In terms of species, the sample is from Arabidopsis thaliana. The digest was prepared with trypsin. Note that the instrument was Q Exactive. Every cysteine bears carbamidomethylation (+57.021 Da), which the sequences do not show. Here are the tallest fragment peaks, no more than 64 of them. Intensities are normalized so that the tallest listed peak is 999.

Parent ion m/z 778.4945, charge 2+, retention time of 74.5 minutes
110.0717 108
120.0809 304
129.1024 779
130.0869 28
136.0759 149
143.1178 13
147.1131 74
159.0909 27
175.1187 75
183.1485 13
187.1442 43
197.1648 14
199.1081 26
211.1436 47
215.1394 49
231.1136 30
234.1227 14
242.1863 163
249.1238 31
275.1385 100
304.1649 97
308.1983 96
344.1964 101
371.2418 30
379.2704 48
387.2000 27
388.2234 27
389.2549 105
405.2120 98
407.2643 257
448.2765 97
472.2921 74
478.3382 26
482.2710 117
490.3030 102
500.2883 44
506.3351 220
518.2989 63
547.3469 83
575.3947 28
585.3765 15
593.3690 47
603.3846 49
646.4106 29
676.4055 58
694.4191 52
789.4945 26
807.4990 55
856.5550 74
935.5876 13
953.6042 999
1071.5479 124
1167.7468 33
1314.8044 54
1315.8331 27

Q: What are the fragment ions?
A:
147.1131,y_1+ +K
448.2765,y_4+ +STL
547.3469,y_5+ +V
646.4106,y_6+ +V
856.5550,y_8+ +PL
953.6042,y_9+ +P
1167.7468,y_11+ +TI
1314.8044,y_12+ +F
242.1863,b_2+ +LK
389.2549,b_3+ +F
490.3030,b_4+ +T
603.3846,b_5+ +I
129.1024,y_1-H2O+
130.0869,y_1-NH3+
935.5876,y_9-H2O+
371.2418,b_3-H2O+
472.2921,b_4-H2O+
585.3765,b_5-H2O+
575.3947,a_5+
183.1485,int. IP-CO
187.1442,int. TI-CO
211.1436,int. IP
215.1394,int. TI
231.1136,int. FT-H2O
249.1238,int. FT
308.1983,int. IPP
407.2643,int. PPLV
506.3351,int. PPLVV
593.3690,int. PPLVVS
120.0809,imm(F)

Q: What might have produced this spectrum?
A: LKFTIPPLVVSTLK (firm)

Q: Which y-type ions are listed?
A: y1, y4, y5, y6, y8, y9, y11 and y12.

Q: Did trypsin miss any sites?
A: 1, C-terminal to K2.